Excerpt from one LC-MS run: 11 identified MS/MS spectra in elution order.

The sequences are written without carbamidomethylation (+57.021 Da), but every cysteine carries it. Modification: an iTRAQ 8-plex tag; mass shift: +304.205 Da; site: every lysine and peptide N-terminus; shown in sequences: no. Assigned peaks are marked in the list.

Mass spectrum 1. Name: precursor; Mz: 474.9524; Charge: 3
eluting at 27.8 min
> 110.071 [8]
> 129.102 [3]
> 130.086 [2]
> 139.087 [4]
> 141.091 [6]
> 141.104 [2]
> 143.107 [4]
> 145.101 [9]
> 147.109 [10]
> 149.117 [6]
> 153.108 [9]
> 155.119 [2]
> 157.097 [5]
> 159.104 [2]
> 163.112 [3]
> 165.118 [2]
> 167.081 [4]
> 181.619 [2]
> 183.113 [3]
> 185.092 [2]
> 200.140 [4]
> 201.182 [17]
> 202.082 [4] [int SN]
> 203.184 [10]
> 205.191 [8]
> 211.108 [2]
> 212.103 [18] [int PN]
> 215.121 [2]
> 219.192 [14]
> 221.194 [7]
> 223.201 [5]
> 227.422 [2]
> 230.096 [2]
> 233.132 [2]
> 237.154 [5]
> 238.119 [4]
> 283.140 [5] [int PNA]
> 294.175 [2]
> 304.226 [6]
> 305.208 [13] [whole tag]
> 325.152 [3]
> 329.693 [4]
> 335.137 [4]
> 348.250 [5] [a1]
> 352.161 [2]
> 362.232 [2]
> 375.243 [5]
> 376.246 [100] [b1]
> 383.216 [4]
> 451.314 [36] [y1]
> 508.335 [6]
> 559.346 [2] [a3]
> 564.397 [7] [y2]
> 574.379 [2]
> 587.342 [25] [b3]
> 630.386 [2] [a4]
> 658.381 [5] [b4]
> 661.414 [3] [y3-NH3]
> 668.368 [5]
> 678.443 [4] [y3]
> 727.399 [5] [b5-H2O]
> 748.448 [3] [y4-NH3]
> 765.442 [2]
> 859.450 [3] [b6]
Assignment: APNASNLK 0.99
Mods: only the fixed ones
Precursor mass error: -6.9 ppm

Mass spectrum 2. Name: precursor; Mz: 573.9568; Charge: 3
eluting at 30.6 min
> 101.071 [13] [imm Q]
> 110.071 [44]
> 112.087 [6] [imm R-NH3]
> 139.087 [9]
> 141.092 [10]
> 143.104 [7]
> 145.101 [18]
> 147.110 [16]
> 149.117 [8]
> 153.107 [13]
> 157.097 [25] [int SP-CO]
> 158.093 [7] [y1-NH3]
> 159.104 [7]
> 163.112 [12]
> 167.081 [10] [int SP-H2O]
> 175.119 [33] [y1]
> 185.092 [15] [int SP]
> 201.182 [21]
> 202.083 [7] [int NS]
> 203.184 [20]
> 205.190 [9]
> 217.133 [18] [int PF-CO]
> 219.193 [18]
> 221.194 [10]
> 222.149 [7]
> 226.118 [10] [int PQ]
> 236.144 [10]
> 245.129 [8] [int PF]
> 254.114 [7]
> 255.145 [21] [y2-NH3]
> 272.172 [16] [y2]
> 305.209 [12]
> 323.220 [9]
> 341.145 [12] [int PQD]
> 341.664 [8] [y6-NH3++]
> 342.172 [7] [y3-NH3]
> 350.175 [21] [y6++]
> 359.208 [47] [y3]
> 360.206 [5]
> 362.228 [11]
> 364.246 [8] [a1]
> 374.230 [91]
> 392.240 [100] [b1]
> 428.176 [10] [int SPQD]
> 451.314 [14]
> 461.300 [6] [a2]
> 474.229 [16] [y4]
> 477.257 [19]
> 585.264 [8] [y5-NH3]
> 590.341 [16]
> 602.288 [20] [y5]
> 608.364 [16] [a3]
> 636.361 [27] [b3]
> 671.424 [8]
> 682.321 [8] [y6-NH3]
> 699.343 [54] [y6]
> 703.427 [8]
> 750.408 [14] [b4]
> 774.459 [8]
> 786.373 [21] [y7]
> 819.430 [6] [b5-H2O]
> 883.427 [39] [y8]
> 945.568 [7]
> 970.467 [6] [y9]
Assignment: SPFNSPSPQDSPR 0.99
Mods: only the fixed ones
Precursor mass error: -2.6 ppm

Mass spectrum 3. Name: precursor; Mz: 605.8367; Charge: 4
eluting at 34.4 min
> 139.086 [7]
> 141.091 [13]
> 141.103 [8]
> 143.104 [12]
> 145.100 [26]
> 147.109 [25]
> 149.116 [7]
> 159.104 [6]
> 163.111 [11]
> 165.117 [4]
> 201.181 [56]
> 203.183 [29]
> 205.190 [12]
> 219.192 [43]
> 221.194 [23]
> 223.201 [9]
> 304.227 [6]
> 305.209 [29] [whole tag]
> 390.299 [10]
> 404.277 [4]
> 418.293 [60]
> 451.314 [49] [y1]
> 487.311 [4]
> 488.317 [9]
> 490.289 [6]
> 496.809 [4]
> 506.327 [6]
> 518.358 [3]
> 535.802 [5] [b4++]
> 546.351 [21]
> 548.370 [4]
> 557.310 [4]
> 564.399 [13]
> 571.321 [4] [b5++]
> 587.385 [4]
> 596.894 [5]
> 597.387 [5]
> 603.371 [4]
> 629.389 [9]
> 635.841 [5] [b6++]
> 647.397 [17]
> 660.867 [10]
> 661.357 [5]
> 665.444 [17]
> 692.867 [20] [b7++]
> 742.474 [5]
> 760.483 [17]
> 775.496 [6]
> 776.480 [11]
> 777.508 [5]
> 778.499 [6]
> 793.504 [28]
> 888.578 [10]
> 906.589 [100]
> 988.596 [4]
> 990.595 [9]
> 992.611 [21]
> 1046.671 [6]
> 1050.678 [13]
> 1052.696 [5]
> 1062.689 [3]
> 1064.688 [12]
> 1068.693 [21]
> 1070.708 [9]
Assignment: M(+15.99)KGEAENILETEK 0.90
Mods: oxidation on M1
Precursor mass error: -9.1 ppm
Protein: Plasminogen receptor with a C-terminal lysine (PLGRKT, A0A8C2S2G2)
Organism: Capra hircus

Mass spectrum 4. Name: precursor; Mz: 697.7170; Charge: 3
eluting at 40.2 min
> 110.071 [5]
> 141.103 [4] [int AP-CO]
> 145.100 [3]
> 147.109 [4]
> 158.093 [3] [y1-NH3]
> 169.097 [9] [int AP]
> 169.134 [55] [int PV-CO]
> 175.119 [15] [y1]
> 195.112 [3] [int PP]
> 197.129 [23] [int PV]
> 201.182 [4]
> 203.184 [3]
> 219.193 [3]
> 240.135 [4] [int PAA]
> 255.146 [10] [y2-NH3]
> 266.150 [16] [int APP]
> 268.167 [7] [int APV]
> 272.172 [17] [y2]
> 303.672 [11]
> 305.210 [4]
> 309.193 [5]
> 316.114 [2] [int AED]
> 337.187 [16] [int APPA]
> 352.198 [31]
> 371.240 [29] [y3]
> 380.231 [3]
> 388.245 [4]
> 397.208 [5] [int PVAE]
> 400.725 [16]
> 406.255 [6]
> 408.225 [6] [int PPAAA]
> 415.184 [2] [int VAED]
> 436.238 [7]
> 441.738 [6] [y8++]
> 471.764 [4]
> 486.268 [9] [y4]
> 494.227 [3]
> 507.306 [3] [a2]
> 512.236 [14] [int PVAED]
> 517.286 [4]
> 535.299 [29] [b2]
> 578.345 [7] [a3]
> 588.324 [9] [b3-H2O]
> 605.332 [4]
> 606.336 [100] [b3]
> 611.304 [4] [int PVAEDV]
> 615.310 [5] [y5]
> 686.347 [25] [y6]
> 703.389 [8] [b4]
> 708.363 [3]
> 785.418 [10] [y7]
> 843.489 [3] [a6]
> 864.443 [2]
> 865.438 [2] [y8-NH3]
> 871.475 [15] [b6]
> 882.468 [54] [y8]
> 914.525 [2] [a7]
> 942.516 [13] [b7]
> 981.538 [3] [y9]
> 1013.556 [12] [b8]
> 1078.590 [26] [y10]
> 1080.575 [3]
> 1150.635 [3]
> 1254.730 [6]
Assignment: TEAPPAAAPVPVAEDVPR 0.99
Mods: only the fixed ones
Precursor mass error: -1.1 ppm

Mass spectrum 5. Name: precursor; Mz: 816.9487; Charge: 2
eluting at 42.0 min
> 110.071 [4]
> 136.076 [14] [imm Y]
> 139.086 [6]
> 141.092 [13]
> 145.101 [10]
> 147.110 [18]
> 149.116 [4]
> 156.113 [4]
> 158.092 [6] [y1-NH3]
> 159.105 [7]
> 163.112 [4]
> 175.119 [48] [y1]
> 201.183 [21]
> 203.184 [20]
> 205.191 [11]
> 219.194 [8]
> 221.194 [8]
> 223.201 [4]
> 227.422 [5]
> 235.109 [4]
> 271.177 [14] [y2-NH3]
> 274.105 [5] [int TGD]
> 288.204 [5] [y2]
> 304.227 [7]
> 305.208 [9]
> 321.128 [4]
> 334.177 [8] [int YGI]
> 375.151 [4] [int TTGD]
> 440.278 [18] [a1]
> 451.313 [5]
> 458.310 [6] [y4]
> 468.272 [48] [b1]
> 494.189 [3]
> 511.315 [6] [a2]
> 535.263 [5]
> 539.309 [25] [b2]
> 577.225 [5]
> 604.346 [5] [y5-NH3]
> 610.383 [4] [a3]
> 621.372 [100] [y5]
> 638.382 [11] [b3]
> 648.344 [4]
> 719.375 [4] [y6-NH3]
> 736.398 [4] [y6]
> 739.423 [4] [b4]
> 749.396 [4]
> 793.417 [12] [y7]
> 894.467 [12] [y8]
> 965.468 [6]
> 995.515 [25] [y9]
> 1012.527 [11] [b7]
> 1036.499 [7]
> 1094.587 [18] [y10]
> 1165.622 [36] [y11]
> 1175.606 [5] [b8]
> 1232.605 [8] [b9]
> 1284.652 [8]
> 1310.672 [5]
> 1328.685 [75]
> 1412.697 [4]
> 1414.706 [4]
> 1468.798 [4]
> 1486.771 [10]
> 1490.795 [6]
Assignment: YAVTTGDYGIIR 0.99
Mods: only the fixed ones
Precursor mass error: +0.2 ppm

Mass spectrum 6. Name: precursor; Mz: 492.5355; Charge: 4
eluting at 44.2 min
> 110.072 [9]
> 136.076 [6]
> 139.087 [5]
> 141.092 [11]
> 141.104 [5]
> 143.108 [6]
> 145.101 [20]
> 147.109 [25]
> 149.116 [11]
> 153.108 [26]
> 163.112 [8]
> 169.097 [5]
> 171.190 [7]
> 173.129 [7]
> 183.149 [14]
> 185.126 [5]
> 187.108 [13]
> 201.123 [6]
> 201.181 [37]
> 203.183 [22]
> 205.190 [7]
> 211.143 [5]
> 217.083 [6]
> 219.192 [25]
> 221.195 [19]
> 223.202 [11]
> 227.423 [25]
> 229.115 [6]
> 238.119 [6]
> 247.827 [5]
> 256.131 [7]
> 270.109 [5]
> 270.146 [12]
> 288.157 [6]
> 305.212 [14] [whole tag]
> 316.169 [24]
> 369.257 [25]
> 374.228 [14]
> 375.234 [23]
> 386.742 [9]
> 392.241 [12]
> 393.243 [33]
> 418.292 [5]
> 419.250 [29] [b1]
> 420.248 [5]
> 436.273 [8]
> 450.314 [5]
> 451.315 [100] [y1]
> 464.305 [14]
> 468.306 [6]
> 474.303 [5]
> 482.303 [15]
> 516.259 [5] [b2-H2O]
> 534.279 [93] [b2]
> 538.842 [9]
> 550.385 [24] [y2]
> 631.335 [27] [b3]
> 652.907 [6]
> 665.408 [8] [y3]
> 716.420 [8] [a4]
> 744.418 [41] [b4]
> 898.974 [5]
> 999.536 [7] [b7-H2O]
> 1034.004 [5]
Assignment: NDPIVSSLATDVK 0.99
Mods: only the fixed ones
Precursor mass error: -3.4 ppm

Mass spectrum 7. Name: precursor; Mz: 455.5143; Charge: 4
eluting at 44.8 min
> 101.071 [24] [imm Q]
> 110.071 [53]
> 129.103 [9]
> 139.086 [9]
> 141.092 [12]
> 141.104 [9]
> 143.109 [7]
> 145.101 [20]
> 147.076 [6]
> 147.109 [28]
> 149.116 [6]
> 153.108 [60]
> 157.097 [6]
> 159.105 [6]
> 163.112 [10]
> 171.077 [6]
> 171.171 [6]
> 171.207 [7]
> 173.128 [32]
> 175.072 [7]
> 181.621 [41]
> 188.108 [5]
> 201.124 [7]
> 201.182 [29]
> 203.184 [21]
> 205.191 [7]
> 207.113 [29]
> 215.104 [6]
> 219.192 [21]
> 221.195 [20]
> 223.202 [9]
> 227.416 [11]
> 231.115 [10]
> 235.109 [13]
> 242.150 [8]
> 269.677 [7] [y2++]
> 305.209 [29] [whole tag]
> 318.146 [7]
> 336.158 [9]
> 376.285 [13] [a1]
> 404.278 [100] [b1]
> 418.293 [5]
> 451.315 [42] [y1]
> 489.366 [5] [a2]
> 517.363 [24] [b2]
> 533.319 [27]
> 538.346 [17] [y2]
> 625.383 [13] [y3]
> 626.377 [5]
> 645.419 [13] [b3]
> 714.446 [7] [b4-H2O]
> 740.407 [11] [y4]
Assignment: VLQSFTVDSSK 0.99
Mods: only the fixed ones
Precursor mass error: -3.7 ppm

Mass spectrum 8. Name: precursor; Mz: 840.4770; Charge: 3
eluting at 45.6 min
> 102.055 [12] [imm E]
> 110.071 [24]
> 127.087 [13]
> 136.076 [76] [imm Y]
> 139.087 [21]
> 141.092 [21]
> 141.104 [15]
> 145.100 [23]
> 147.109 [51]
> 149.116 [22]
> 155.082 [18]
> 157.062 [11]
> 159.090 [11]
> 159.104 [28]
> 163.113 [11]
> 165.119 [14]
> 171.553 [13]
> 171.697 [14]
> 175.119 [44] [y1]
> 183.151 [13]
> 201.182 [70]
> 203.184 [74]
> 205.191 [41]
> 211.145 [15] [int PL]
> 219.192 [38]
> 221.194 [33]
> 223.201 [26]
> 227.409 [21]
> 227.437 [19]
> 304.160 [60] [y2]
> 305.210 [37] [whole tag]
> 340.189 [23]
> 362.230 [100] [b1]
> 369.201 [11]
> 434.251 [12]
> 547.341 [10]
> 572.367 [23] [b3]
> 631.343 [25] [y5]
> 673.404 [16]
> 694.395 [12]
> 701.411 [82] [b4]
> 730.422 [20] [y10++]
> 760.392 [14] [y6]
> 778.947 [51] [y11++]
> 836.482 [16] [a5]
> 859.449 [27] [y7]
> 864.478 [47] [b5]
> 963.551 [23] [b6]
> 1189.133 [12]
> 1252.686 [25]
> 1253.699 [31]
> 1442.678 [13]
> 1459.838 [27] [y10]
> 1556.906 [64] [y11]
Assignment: GPLEYVPPAKVEVVEER 0.99
Mods: only the fixed ones
Precursor mass error: -6.5 ppm
Protein: Major vault protein (MVP, A0A452DVK6)
Organism: Capra hircus

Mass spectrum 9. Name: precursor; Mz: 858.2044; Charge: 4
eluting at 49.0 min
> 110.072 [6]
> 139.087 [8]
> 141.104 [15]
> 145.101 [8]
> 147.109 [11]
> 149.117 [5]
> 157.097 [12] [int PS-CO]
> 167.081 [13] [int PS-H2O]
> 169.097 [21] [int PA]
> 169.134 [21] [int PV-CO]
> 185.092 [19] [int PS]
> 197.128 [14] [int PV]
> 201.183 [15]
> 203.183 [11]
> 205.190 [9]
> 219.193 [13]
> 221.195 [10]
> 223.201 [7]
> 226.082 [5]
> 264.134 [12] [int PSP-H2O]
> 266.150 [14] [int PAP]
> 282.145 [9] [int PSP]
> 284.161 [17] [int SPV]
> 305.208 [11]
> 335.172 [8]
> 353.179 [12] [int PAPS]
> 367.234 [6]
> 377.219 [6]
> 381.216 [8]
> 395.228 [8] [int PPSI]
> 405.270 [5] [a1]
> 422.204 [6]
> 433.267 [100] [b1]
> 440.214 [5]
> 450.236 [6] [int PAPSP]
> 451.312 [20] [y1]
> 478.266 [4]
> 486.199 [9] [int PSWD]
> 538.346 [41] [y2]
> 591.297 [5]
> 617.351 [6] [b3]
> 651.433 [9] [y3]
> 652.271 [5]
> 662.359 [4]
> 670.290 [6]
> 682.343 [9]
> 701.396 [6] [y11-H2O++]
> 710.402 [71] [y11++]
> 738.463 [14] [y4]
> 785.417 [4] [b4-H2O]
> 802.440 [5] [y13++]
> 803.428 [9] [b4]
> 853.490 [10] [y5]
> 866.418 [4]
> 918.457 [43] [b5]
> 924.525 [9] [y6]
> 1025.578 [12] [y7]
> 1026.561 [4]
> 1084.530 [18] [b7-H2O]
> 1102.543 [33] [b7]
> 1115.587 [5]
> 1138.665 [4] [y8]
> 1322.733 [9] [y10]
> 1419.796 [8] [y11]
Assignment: QPSWDPSPVSSSVPAPSPPSITADSLSK 0.99
Mods: only the fixed ones
Precursor mass error: -1.2 ppm
Protein: Reticulon (RTN4, A0A452DU29)
Organism: Capra hircus

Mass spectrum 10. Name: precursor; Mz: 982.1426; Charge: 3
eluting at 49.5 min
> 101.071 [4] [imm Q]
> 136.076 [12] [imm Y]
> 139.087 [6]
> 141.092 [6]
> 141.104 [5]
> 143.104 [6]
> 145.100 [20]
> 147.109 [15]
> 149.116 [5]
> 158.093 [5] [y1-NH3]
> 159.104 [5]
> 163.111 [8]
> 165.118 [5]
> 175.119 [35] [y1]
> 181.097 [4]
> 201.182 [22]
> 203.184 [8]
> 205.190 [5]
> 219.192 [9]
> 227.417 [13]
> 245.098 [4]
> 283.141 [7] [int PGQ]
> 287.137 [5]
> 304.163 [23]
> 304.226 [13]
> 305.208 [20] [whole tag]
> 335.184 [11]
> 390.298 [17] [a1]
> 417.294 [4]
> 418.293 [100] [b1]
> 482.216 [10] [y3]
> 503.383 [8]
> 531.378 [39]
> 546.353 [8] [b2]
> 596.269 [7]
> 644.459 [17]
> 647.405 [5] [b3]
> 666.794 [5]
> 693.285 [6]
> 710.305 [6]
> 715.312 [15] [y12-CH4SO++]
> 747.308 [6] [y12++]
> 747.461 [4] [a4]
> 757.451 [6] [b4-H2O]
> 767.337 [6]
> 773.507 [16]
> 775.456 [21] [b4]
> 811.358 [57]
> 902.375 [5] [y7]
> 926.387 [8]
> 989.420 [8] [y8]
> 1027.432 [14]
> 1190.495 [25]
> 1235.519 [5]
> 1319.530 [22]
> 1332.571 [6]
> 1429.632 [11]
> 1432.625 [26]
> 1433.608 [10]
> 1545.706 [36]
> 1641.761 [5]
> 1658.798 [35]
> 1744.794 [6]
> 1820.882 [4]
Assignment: LQTQPPSLPGQPPM(+15.99)YSGTFDCFR 0.90
Mods: oxidation on M14
Precursor mass error: -4.8 ppm
Protein: Mitochondrial carnitine/acylcarnitine carrier protein (SLC25A20, A0A452E3X4)
Organism: Capra hircus

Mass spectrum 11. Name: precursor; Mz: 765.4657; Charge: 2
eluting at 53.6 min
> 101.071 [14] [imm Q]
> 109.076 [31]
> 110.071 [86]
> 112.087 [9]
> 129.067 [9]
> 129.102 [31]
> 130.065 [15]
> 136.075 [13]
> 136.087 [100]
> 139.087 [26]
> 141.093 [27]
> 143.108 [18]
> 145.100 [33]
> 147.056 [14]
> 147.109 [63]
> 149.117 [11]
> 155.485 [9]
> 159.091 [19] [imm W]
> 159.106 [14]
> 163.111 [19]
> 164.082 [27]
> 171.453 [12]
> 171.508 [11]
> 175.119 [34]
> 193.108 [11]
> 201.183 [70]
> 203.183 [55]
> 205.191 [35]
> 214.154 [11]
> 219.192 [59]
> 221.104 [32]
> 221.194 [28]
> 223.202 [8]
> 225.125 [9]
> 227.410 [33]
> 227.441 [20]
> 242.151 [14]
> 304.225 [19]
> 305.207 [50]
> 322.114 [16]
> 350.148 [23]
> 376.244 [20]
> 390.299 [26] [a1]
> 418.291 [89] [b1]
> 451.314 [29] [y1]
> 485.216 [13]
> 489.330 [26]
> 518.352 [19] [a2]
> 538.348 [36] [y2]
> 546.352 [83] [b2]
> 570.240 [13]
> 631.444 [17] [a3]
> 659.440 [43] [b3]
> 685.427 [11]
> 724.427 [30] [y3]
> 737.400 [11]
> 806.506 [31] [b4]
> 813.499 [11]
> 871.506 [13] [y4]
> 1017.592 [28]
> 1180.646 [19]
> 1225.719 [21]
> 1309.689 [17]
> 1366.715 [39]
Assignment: IQLFWSK 0.98
Mods: only the fixed ones
Precursor mass error: -3.8 ppm

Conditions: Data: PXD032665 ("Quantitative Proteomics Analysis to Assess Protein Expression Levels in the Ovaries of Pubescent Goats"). Organism(s): Capra hircus. The study compares ovarian protein abundance between prepubertal and pubertal goats of an indigenous breed to find proteins linked to puberty onset. Left ovaries from three prepubertal and three pubertal goats were labelled with iTRAQ, pooled and analysed together by LC-MS/MS. The sample: strain: Anhui white goat; material: ovary; itraq mix: prepubertal and pubertal ovaries. The sample was digested using trypsin. Which instrument? Q Exactive HF.